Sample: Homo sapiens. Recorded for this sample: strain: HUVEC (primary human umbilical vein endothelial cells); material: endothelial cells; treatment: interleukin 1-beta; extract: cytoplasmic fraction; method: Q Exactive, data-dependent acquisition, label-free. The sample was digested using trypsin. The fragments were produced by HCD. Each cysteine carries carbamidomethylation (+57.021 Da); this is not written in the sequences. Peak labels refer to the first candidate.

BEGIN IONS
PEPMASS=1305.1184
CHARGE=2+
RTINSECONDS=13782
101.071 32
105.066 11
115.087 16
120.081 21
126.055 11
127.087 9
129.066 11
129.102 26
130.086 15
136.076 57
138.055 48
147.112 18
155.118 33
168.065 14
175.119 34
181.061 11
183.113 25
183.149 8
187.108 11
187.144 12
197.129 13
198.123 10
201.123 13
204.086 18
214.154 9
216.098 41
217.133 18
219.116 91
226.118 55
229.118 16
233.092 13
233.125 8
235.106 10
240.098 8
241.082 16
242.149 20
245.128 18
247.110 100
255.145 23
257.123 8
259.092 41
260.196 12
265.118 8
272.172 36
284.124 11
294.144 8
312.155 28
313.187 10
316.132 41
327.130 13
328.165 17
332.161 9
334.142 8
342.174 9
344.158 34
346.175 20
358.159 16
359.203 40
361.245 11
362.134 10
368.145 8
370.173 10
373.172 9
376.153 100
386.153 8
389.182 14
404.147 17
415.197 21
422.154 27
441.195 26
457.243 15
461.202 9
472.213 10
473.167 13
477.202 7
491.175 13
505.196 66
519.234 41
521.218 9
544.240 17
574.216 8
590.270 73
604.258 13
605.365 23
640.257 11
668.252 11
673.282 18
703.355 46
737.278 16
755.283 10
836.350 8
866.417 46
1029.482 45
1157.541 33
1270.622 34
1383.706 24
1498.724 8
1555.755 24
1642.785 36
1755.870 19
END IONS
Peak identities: {"175.119": "y1 +R", "272.172": "y2 +P", "359.203": "y3 +S", "519.234": "y4 +C", "590.270": "y5 +A", "703.355": "y6 +L", "866.417": "y7 +Y", "1029.482": "y8 +Y", "1157.541": "y9 +Q", "1270.622": "y10 +L", "1383.706": "y11 +I", "1498.724": "y12 +D", "1555.755": "y13 +G", "1642.785": "y14 +S", "1755.870": "y15 +L", "247.110": "b2 +M[Oxidation]V", "376.153": "b3 +E", "505.196": "b4 +E", "668.252": "b5 +Y", "755.283": "b6 +S", "255.145": "y2-17", "342.174": "y3-17", "183.113": "b2-64", "312.155": "b3-64", "441.195": "b4-64", "604.258": "b5-64", "737.278": "b6-18", "836.350": "b7-18", "219.116": "a2", "477.202": "a4", "187.108": "internal-SV", "201.123": "internal-LS", "214.154": "internal-LQ-28", "229.118": "internal-VE", "241.082": "internal-EE-18", "242.149": "internal-LQ", "259.092": "internal-EE", "358.159": "internal-VEE", "373.172": "internal-LSGD", "404.147": "internal-EEY-18", "422.154": "internal-EEY", "101.071": "Imm-Q", "136.076": "Imm-Y"}
Putative peptide: M[Oxidation]VEEYSVLSGDILQYYLACSPR (firm, 99%)
Monoisotopic mass: 2608.2189 Da
Share of listed intensity explained: 60%
Backbone bonds with an ion: 20 of 21
From protein: Protein tweety homolog 3 (TTYH3, Q9C0H2)